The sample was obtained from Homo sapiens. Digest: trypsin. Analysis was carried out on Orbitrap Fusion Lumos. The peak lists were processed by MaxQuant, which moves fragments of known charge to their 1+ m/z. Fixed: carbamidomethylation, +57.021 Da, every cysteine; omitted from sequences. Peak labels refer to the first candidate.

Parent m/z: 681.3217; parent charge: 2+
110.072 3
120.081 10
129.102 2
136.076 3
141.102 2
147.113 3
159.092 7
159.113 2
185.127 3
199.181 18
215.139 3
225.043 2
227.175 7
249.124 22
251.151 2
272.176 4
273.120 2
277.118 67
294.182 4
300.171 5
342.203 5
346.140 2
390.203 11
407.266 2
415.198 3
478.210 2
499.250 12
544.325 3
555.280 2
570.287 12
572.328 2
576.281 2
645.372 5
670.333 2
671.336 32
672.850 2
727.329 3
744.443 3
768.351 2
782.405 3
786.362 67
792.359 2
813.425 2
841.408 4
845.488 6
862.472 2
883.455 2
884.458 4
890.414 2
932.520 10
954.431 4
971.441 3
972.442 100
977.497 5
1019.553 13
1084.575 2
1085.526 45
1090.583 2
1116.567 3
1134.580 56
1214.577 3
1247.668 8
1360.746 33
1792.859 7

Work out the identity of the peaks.
y1 (185.127), y4 (499.250), y5 (570.287), y6 (671.336), y7 (786.362), y8 (972.442), y9 (1085.526), y10 (1214.577), b2 (277.118), b3 (390.203), b4 (576.281), b6 (792.359), y7-H2O (768.351), y8-H2O (954.431), y8-NH3^2+ (478.210), a2 (249.124), internal IW-CO (272.176), internal IW (300.171), internal IWD (415.198), imm(F) (120.081), imm(W) (159.092)

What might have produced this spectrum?
FEIWDTAGQER[+10.0083]
Match confidence: 0.99